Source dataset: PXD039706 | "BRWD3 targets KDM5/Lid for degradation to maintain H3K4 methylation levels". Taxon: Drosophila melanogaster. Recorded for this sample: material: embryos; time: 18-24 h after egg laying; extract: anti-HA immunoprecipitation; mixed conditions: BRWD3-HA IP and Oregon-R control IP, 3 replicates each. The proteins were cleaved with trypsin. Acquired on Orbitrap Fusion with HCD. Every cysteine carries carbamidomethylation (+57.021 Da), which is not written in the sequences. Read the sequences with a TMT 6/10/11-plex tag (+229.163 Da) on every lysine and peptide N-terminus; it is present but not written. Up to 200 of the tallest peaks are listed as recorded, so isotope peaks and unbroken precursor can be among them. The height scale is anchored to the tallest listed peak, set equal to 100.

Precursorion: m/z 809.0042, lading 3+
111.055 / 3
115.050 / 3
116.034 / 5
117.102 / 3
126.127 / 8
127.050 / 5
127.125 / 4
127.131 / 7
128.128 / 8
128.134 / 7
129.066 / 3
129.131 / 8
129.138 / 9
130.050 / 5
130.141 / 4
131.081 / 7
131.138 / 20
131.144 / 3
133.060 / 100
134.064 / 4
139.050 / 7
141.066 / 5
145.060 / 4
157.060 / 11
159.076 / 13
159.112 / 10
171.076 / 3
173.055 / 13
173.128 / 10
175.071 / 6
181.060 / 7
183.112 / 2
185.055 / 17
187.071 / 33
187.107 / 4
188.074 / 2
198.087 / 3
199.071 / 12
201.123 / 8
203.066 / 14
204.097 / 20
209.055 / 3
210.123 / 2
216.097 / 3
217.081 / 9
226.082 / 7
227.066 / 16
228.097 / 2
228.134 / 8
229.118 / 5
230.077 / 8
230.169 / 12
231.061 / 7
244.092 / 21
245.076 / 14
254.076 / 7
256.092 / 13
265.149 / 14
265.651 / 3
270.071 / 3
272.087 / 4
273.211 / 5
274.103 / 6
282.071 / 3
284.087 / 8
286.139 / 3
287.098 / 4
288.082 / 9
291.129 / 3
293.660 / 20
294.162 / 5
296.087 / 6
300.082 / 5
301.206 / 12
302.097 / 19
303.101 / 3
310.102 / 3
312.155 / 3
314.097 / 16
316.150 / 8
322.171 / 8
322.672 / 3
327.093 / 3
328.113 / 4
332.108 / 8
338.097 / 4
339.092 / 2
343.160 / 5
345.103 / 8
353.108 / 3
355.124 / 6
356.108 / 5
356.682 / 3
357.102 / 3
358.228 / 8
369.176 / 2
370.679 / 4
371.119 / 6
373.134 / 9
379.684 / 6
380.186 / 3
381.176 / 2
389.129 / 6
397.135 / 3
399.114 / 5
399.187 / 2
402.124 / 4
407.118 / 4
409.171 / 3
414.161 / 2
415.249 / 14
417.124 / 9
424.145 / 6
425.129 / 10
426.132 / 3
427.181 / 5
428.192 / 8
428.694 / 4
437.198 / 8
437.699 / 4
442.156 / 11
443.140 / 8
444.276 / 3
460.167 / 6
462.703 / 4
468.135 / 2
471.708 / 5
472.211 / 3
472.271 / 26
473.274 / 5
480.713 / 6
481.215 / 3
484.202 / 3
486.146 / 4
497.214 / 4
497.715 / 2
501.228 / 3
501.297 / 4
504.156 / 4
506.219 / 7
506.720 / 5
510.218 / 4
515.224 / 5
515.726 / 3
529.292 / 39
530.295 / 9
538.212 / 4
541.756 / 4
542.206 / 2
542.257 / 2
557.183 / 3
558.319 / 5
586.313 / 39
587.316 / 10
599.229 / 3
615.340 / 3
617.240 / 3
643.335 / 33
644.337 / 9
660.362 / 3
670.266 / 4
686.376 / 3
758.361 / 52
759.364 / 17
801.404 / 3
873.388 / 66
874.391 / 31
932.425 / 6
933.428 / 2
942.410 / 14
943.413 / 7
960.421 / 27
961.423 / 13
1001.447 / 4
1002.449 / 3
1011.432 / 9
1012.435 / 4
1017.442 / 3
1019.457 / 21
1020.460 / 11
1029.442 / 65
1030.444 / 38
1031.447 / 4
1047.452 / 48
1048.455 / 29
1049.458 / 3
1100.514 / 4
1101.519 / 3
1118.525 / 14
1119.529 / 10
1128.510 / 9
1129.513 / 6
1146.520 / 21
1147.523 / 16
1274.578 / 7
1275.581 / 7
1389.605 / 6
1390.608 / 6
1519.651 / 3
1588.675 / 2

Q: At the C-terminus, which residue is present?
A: N, that is, asparagine.

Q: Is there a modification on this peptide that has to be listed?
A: No modifications to list.

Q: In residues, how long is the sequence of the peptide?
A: Residues: 24.

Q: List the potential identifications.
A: AGGGGGGDDSSVQDESLDGEDSAN
Estimated probability: 99%
Other contenders: nothing close

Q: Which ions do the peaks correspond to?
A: 115.050: y1-H2O; 116.034: y1-NH3; 126.127: reporter; 127.125: reporter; 127.131: reporter; 128.128: reporter; 128.134: reporter; 129.131: reporter; 129.138: reporter; 130.141: reporter; 131.081: internal-SA-CO; 131.138: reporter; 131.144: reporter; 133.060: y1; 134.064: y1 13C; 141.066: internal-SA-H2O; 145.060: internal-GD-CO; 157.060: internal-SS-H2O; 159.076: internal-SA; 159.112: internal-SV-CO; 173.055: internal-GD; 173.128: internal-SL-CO; 175.071: internal-SS; 183.112: internal-SL-H2O; 185.055: internal-DS-H2O; 187.071: y2-NH3; 187.107: internal-SV; 188.074: y2-NH3 13C; 199.071: internal-ES-H2O; 201.123: internal-SL; 203.066: internal-DS; 204.097: y2; 216.097: internal-QD-CO; 217.081: internal-ES; 227.066: internal-DE-H2O; 228.134: internal-VQ; 229.118: internal-LD; 230.077: internal-GGD; 230.169: intact tag; 231.061: internal-DD; 244.092: internal-QD; 245.076: internal-DE; 273.211: a1; 274.103: y3-NH3; 284.087: internal-DGE-H2O; 286.139: internal-LDG; 287.098: internal-GGGD; 288.082: internal-GDD; 291.129: y3; 301.206: b1; 302.097: internal-DGE; 303.101: internal-DGE 13C; 314.097: internal-DES-H2O; 316.150: internal-SLD; 332.108: internal-DES; 343.160: internal-VQD; 345.103: internal-GGDD; 355.124: internal-QDE-H2O; 358.228: b2; 373.134: internal-QDE; 389.129: y4-NH3; 415.249: b3; 417.124: internal-DGED; 444.276: a4; 460.167: internal-QDES; 472.271: b4; 473.274: b4 13C; 501.297: a5; 529.292: b5; 530.295: b5 13C; 558.319: a6; 586.313: b6; 587.316: b6 13C; 615.340: a7; 643.335: b7; 644.337: b7 13C; 758.361: b8; 759.364: b8 13C; 873.388: b9; 874.391: b9 13C; 932.425: a10; 933.428: a10 13C; 942.410: b10-H2O; 943.413: b10-H2O 13C; 960.421: b10; 961.423: b10 13C; 1019.457: a11; 1020.460: a11 13C; 1029.442: b11-H2O; 1030.444: b11-H2O 13C; 1031.447: b11-H2O 13C2; 1047.452: b11; 1048.455: b11 13C; 1049.458: b11 13C2; 1118.525: a12; 1119.529: a12 13C; 1128.510: b12-H2O; 1129.513: b12-H2O 13C; 1146.520: b12; 1147.523: b12 13C; 1274.578: b13; 1275.581: b13 13C; 1389.605: b14; 1390.608: b14 13C

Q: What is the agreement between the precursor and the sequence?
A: The m/z should be 809.0073 in theory, so the error is -3.8 ppm.

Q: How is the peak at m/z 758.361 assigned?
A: The ion b8 accounts for m/z 758.361: the first 8 residues (AGGGGGGD), charge 1+.